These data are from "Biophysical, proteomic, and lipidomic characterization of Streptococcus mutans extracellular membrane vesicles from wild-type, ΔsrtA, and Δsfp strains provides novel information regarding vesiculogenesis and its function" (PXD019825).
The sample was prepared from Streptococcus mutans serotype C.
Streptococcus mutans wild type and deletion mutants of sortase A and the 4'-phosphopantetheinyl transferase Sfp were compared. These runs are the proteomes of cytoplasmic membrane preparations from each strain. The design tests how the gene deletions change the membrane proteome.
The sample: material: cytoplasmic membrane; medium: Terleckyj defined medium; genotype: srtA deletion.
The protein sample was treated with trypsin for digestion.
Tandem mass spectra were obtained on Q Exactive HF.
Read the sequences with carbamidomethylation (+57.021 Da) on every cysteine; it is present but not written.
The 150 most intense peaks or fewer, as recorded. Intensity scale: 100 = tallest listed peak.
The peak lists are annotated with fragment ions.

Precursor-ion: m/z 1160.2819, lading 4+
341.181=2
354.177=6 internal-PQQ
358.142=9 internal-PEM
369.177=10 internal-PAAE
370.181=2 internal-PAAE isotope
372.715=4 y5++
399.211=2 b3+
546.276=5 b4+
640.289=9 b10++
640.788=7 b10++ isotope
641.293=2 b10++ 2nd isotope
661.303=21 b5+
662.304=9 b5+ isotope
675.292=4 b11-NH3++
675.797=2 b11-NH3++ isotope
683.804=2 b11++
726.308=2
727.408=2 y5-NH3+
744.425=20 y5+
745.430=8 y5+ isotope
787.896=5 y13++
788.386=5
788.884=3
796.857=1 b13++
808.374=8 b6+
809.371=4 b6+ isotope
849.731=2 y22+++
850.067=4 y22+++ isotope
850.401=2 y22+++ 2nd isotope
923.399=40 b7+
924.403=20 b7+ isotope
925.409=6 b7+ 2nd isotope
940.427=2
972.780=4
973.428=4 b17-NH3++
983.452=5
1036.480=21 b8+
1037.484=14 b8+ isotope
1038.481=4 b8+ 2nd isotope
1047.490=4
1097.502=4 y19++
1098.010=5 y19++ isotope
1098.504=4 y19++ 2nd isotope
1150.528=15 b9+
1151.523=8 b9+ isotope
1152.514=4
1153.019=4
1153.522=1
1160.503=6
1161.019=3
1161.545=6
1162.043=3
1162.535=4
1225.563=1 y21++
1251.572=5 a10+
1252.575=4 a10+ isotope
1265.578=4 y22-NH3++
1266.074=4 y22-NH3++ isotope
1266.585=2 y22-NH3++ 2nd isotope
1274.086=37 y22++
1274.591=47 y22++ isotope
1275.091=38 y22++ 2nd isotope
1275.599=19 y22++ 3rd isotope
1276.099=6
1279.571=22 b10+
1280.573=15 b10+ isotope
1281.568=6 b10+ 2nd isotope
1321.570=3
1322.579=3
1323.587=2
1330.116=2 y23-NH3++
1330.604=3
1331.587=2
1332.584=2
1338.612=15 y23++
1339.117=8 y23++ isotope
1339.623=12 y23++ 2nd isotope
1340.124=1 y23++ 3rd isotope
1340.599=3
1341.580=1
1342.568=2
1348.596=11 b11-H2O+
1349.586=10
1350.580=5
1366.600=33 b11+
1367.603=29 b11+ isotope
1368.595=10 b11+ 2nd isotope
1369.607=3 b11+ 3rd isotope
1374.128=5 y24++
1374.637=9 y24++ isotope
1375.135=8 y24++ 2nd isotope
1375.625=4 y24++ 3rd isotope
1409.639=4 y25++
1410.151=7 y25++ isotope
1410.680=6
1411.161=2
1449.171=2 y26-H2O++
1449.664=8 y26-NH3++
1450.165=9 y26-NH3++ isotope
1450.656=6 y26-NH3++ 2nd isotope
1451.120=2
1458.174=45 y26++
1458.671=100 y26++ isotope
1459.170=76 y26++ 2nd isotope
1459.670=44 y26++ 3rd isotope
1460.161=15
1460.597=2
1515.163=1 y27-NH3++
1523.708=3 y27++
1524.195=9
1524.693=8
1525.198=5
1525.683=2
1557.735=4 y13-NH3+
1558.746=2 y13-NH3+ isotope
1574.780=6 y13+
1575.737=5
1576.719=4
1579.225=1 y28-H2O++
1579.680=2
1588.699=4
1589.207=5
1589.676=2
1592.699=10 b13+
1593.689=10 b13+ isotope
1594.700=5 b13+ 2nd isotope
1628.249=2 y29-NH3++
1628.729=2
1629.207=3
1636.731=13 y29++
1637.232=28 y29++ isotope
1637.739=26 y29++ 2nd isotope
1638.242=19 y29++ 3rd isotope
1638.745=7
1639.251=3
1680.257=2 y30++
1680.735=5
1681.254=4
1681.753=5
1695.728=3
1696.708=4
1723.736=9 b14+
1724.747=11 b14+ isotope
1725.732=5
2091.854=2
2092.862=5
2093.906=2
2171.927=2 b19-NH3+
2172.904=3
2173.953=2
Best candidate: RQNFDFDLNESPEMPAAEPQQTQSSSEPQQSAFGDWNLRR (90%)
PTMs: none | Elemental formula: C197H293N59O70S | Calculated mass: 4637.0902 Da | Bonds covered: 19 of 39 | Protein match: Cell division protein FtsZ (ftsZ, Q8DVD9) | Location: 356-395 | Neutral mass: 4637.098 Da | Order not shown by the fragments: R1-N3, P12-E13, T22-E27, P28-D35, W36-R40